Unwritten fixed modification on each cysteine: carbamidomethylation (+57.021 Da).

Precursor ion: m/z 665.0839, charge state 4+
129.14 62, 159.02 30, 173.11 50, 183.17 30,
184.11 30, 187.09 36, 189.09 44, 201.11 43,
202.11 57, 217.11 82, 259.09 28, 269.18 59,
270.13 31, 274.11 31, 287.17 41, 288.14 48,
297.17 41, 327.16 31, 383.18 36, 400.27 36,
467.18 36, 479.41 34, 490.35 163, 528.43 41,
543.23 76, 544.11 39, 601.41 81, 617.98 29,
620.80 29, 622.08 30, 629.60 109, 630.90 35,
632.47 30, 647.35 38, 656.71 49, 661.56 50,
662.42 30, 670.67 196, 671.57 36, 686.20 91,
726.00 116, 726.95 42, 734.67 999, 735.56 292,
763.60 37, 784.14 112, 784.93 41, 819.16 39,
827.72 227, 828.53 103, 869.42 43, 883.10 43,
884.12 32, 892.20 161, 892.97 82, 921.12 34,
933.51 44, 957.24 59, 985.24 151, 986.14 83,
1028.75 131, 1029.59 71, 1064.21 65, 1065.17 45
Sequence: GGSISEASGEESVPLGDRGSQEKPRK, 0.99
Modified residues: none
Molecular formula: C108H181N35O43
Precursor mass error: +0.5 ppm
Share of listed intensity explained: 48%
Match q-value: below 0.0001
Protein match: Junctional sarcoplasmic reticulum protein 1 (Jsrp1, Q3MI48)
Peaks accounted for:
129.14 62 = y1-H2O, 159.02 30 = n/a, 173.11 50 = n/a, 183.17 30 = n/a,
184.11 30 = b3-H2O, 187.09 36 = n/a, 189.09 44 = n/a, 201.11 43 = n/a,
202.11 57 = b3, 217.11 82 = n/a, 259.09 28 = n/a, 269.18 59 = n/a,
270.13 31 = n/a, 274.11 31 = n/a, 287.17 41 = n/a, 288.14 48 = n/a,
297.17 41 = b4-H2O, 327.16 31 = n/a, 383.18 36 = n/a, 400.27 36 = y3,
467.18 36 = n/a, 479.41 34 = n/a, 490.35 163 = y13+++, 528.43 41 = y4,
543.23 76 = n/a, 544.11 39 = n/a, 601.41 81 = n/a, 617.98 29 = n/a,
620.80 29 = n/a, 622.08 30 = n/a, 629.60 109 = y11++, 630.90 35 = n/a,
632.47 30 = n/a, 647.35 38 = n/a, 656.71 49 = n/a, 661.56 50 = n/a,
662.42 30 = n/a, 670.67 196 = n/a, 671.57 36 = n/a, 686.20 91 = y19+++ or y12++,
726.00 116 = n/a, 726.95 42 = n/a, 734.67 999 = y13++, 735.56 292 = n/a,
763.60 37 = n/a, 784.14 112 = y14++, 784.93 41 = n/a, 819.16 39 = n/a,
827.72 227 = y15++, 828.53 103 = n/a, 869.42 43 = n/a, 883.10 43 = n/a,
884.12 32 = n/a, 892.20 161 = y16++, 892.97 82 = n/a, 921.12 34 = n/a,
933.51 44 = n/a, 957.24 59 = n/a, 985.24 151 = y18++, 986.14 83 = n/a,
1028.75 131 = y19++, 1029.59 71 = n/a, 1064.21 65 = y20++, 1065.17 45 = n/a

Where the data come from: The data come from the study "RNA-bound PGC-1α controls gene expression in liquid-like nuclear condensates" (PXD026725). Organism: Mus musculus. The study asks how the C-terminal domain of the transcriptional coactivator PGC-1α binds RNA and assembles protein complexes in muscle cells. Recombinant His-tagged PGC-1α CTD was used to pull down interacting proteins from C2C12 myotube nuclear extracts, with or without RNase treatment, against no-bait controls; TMT proteomics was also performed. Protease used: trypsin. Fragment tolerance: 0.5 m/z.